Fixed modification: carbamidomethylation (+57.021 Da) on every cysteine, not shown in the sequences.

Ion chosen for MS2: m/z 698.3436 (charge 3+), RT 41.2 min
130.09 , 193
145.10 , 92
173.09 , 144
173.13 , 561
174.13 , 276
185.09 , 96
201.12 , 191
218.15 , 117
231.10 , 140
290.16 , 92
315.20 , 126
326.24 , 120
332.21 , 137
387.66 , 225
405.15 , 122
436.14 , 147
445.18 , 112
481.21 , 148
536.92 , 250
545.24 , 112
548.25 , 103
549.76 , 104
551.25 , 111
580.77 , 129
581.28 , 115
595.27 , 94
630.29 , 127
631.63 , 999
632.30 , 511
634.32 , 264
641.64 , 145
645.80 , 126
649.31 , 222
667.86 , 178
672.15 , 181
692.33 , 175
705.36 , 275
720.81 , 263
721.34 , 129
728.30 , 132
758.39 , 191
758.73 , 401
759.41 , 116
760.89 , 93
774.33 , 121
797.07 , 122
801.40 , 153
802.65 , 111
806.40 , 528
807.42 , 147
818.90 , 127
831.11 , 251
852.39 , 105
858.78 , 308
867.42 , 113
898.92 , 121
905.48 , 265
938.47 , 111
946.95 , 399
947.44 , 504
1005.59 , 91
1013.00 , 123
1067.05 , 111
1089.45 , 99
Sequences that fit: {"SLPCDICKDVVTAAGDMLK": 0.90}
Elemental formula: C87H149N23O30S3 | Matched intensity: 34% | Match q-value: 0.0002 | From protein: Prosaposin (PSAP, P07602) | Location: 60-78 | Observed mass: 2092.009 Da | Order not shown by the fragments: S1-L2, P3-D5, I6-D9, A14-K19
Peak assignments: y1-17 = 130.09, a2 = 173.13, b2 = 201.12, b9^2 = 545.24, y17^3 = 631.63, y6 = 634.32, prec-18^3 = 692.33, y7 = 705.36, b13-18^2 = 721.34, y14^2 = 760.89, y8 = 806.40, y9 = 905.48, y17^2 = 946.95, b9 = 1089.45

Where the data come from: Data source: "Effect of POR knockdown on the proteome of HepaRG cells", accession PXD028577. This sample is of Homo sapiens origin. Recorded for this sample: strain: HepaRG; material: differentiated HepaRG cells; genotype: vector control. For digestion, trypsin was used. Instrument: 6550 iFunnel Q-TOF LC/MS.